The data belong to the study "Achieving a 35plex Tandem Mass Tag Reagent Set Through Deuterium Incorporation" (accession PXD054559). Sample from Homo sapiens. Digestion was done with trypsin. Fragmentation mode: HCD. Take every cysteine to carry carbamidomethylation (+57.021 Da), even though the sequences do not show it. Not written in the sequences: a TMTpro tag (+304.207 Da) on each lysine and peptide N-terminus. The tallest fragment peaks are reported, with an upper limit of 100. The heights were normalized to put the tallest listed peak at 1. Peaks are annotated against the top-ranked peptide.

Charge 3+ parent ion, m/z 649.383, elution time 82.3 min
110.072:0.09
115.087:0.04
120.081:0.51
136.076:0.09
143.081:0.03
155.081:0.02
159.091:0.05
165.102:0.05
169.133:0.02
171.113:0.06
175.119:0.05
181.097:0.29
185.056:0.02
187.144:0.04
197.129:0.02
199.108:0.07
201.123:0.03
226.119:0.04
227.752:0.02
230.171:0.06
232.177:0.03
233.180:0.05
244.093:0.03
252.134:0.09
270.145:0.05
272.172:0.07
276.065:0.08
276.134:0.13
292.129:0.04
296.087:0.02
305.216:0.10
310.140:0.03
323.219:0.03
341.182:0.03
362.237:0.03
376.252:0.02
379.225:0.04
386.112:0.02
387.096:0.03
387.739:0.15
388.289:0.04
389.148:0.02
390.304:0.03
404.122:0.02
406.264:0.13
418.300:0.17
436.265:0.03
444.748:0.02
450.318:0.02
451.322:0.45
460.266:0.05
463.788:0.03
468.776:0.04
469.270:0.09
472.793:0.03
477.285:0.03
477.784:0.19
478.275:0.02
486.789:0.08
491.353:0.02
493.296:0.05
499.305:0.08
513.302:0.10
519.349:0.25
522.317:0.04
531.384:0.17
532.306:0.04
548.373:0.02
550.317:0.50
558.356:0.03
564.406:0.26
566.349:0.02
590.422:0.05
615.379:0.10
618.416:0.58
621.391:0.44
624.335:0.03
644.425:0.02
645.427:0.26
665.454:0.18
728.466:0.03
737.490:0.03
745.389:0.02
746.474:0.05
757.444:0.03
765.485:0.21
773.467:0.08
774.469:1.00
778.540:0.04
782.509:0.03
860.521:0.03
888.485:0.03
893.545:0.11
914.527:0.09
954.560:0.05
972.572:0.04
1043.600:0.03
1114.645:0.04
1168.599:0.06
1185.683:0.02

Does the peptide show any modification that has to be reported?
Negative.

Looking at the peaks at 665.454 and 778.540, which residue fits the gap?
Spacing 113.086 -> leucine or isoleucine (L/I), residue mass 113.084.

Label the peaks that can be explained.
451.32 is y1+ | 564.41 is y2+ | 665.45 is y3+ | 778.54 is y4+ | 406.26 is b1+ | 519.35 is b2+ | 618.42 is b3+ | 765.49 is b4+ | 893.55 is b5+ | 1168.60 is b7+ | 491.35 is a2+ | 590.42 is a3+ | 737.49 is a4+ | 389.15 is int(CDL) | 404.12 is int(QCD) | 120.08 is F immonium | 305.22 is cleaved tag

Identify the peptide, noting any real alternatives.
TLVFQCDLTLK
Probability correct: 99%